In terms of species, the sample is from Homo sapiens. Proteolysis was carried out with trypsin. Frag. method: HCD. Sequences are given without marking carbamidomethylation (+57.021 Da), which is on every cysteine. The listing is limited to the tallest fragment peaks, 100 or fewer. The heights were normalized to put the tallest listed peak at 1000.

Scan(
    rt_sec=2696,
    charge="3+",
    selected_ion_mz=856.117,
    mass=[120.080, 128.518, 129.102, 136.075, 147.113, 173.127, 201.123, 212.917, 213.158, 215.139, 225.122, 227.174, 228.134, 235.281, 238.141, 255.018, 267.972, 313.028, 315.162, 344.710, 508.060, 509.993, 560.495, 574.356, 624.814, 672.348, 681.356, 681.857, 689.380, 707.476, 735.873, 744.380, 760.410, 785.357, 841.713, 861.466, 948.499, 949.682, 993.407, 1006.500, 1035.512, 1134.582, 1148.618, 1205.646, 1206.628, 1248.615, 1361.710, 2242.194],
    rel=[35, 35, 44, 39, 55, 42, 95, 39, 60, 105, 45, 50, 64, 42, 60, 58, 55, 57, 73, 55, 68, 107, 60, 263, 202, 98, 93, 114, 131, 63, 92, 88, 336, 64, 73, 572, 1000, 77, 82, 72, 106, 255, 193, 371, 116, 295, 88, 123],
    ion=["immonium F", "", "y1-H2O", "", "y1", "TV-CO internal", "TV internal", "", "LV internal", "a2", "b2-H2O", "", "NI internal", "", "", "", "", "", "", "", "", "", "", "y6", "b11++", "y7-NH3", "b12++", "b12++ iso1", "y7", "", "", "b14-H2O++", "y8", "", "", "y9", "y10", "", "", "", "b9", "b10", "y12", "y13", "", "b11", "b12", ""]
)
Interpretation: ELGEFRTTTVNIGSISTADGSALVK
Confidence: probable, 90%
Calculated monoisotopic mass: 2565.3286 Da | Intensity explained: 75% | Backbone bonds with an ion: 11 of 24 | Source protein: Exosome complex component RRP43 (EXOSC8, Q96B26) | Position in protein: 28-52 | Observed mass: 2565.329 Da